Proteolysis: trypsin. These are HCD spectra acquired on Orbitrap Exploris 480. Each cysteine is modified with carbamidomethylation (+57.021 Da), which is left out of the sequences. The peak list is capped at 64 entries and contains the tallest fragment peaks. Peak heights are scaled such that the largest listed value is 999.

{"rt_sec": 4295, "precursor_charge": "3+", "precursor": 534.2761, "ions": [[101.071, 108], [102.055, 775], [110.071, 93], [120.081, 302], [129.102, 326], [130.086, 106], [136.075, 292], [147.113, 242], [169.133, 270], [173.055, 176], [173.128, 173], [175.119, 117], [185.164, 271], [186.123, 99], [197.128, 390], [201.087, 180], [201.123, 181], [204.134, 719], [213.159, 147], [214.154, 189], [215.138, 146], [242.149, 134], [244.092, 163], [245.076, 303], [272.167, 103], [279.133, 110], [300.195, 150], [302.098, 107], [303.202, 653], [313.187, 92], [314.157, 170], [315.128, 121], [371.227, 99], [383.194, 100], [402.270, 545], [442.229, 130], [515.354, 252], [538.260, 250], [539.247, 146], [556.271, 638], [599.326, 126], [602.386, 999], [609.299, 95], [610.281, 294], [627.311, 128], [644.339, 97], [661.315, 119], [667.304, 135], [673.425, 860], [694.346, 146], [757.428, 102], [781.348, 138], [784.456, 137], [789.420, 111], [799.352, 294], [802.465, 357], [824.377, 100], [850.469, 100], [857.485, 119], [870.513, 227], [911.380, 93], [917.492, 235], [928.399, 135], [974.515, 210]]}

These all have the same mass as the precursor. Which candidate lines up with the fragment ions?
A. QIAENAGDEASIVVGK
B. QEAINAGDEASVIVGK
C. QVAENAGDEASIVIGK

Choose A, QIAENAGDEASIVVGK. The counts of b and y ions that match are 17 for A, 14 for B and 2 for C.

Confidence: 0.99
Annotated peaks:
y1+ 147.113
y2+ 204.134
y3+ 303.202
y4+ 402.270
y5+ 515.354
y6+ 602.386
y7+ 673.425
y8+ 802.465
y9+ 917.492
y10+ 974.515
b2+ 242.149
b3+ 313.187
b4+ 442.229
b5+ 556.271
b6+ 627.311
b8+ 799.352
b9+ 928.399
y1-H2O+ 129.102
y1-NH3+ 130.086
y2-H2O+ 186.123
y8-H2O+ 784.456
b5-H2O+ 538.260
b5-NH3+ 539.247
b6-H2O+ 609.299
b6-NH3+ 610.281
b7-NH3+ 667.304
b8-H2O+ 781.348
b9-NH3+ 911.380
a1+ 101.071
a2+ 214.154
GD internal 173.055
SI-CO internal 173.128
IV-CO internal 185.164
AE internal 201.087
SI internal 201.123
IV internal 213.159
EN internal 244.092
DE internal 245.076
GDE internal 302.098
AEN internal 315.128
ASIV internal 371.227
Imm-E 102.055